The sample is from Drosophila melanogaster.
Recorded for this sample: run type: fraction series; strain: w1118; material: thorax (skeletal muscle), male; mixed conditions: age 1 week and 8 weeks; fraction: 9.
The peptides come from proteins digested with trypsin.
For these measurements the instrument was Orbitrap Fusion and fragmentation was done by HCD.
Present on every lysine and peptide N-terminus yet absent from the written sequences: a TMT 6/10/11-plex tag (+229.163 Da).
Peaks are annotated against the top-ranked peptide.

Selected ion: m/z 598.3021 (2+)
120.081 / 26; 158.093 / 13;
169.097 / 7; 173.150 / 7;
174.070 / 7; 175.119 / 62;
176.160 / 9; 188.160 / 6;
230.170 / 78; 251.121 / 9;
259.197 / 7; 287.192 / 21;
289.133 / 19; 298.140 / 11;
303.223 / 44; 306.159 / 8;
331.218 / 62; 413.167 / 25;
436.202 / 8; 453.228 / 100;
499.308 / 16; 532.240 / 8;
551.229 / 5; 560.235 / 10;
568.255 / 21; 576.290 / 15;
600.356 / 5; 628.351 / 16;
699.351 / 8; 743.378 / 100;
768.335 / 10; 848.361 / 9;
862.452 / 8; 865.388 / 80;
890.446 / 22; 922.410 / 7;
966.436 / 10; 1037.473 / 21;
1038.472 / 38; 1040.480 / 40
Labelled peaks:
m/z 120.08: F immonium
m/z 158.09: y1-NH3
m/z 169.10: int PA
m/z 175.12: y1
m/z 230.17: whole tag
m/z 289.13: y2-NH3
m/z 298.14: int PAE
m/z 303.22: a1
m/z 306.16: y2
m/z 331.22: b1
m/z 413.17: int PAED
m/z 436.20: y3-NH3
m/z 453.23: y3
m/z 499.31: b3
m/z 551.23: y4-NH3
m/z 560.24: int PAEDF
m/z 568.26: y4
m/z 600.36: a4
m/z 628.35: b4
m/z 743.38: b5
m/z 768.34: y6
m/z 848.36: y7-NH3
m/z 862.45: a6
m/z 865.39: y7
m/z 890.45: b6
Match: TPAEDFMR, confident, 99%
Precursor mass error: -0.8 ppm | Explained intensity: 78% | Backbone bonds with an ion: 7 of 7 | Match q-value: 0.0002 | Organism: Drosophila melanogaster | Precursor neutral mass: 1194.590 Da | Stretches of unproven order: none